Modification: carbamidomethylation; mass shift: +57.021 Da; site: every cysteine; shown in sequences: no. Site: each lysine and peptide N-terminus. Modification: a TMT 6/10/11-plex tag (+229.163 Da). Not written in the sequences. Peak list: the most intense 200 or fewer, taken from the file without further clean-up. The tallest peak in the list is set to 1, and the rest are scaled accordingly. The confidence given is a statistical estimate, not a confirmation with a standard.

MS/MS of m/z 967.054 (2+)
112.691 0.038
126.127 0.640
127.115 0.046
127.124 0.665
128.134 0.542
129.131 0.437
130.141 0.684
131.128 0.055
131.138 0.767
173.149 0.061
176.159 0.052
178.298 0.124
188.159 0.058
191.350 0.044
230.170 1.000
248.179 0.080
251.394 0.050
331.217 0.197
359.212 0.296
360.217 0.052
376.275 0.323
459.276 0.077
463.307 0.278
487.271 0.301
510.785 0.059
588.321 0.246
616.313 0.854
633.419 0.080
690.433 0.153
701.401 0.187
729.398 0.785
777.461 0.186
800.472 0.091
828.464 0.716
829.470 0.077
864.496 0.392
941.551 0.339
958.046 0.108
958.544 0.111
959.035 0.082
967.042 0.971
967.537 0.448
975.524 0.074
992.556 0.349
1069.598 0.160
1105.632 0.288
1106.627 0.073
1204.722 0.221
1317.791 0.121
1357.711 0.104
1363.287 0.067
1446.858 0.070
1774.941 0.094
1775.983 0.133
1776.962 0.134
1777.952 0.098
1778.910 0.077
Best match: EQQ[Deamidated]IVIQSSGGLSK
Confidence in the match: 98%
Modifications: deamidation on Q3
Elemental formula: C78[13C]8H147N19[15N]2O28
Calculated monoisotopic mass: 1932.0934 Da
Share of listed intensity explained: 79%
Backbone bonds with an ion: 12 of 13
Assigned peaks: tag reporter at 126.13, tag reporter at 127.12, tag reporter at 128.13, tag reporter at 129.13, tag reporter at 130.14, tag reporter at 131.14, cleaved tag at 230.17, a1 at 331.22, b1 at 359.21, b1 isotope at 360.22, y1 at 376.28, a2 at 459.28, y2 at 463.31, b2 at 487.27, a3 at 588.32, b3 at 616.31, y5 at 690.43, a4 at 701.40, b4 at 729.40, y6 at 777.46, a5 at 800.47, b5 at 828.46, b5 isotope at 829.47, y7 at 864.50, b6 at 941.55, precursor-H2O^2+ at 958.05, precursor-H2O^2+ isotope at 958.54, y8-NH3 at 975.52, y8 at 992.56, b7 at 1069.60, y9 at 1105.63, y9 isotope at 1106.63, y11 at 1317.79, b11 at 1357.71

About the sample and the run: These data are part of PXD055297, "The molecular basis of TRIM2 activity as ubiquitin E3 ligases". Organisms in this study: Homo sapiens and Mus musculus. Sample details: method: TMT isobaric labelling, high pH reversed-phase fractionation, nanoLC-MS/MS DDA; fraction: fraction 10. The sample was digested using trypsin. Acquired with HCD fragmentation.